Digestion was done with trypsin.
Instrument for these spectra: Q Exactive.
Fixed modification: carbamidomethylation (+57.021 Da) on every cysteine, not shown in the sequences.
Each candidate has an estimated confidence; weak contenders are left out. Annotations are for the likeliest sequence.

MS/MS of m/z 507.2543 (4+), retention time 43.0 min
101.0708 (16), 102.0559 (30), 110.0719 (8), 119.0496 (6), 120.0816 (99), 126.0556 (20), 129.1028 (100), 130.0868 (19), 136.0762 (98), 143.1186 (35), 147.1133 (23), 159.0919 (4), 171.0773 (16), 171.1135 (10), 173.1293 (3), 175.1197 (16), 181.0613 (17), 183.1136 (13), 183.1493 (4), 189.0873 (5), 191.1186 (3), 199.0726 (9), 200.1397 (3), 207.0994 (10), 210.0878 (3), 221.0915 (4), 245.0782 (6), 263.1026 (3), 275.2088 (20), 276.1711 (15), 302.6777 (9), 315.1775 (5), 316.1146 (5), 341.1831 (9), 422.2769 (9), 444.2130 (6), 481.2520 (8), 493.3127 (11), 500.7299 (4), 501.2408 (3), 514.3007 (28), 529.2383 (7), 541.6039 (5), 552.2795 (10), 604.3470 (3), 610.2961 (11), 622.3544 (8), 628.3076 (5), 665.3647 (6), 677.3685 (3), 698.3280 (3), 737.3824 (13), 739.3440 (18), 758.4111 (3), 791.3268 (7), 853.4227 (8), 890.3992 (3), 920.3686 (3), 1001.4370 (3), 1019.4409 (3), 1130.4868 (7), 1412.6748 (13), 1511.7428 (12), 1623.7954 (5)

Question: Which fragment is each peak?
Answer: 129.1028 y(1)-H2O, 120.0816 imm F, 102.0559 a(1), 147.1133 y(1), 275.2088 y(2), 130.0868 y(1)-NH3, 101.0708 imm Q, 1412.6748 y(11), 737.3824 y(6), 1511.7428 y(12), 493.3127 y(4), 199.0726 b(2)-H2O, 422.2769 y(3), 302.6777 y(5)-H2O(2+), 622.3544 y(5), 529.2383 internal NREE, 316.1146 internal DEA, 189.0873 a(2), 698.3280 y(11)-NH3(2+), 604.3470 y(5)-H2O

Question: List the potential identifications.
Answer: ESGLQVNREEFDEAFKK, 99%

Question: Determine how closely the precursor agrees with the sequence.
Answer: Against the calculated m/z of 507.2524, the error is +3.8 ppm.

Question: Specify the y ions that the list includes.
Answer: y1, y2, y3, y4, y5, y6, y11 and y12.